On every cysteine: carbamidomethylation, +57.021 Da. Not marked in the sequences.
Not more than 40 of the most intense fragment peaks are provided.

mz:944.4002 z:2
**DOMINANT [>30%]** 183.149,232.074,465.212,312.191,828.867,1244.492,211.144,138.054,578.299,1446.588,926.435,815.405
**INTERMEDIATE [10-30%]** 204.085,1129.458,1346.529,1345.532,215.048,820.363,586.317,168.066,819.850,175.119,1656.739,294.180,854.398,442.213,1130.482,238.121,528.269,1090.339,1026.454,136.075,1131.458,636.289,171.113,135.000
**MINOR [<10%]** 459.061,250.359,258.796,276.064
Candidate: ACPLTTN[Deamidated]CDFEIGTCK
Posterior probability: 99%
Other contenders: none
Modifications: deamidation on N7
Cleavages seen: 8 of 15
Protein: MAM domain-containing protein (TRIADDRAFT_64188, B3S5U0)
Protein positions: 175-190
Precursor neutral mass: 1886.786 Da
Ion assignments:
mz,ion
465.212,y4
578.299,y5
854.398,y7
1129.458,y9
1244.492,y10
1345.532,y11
1446.588,y12
1656.739,y14
828.867,y14++
232.074,b2
442.213,b4
819.850,y14-H2O++
820.363,y14-NH3++
171.113,int(IG)
183.149,int(PL-CO)
211.144,int(PL)
276.064,int(N[Deamidated]C)
294.180,int(PLT-H2O)
312.191,int(PLT)
528.269,int(PLTTN[Deamidated])
1346.529,y11 isotope

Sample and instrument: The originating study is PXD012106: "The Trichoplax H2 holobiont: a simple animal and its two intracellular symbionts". The sample was obtained from Trichoplax sp. H2. Experimental condition: material: whole animals. The sample was digested using trypsin. Instrument: Q Exactive (fragmentation by HCD).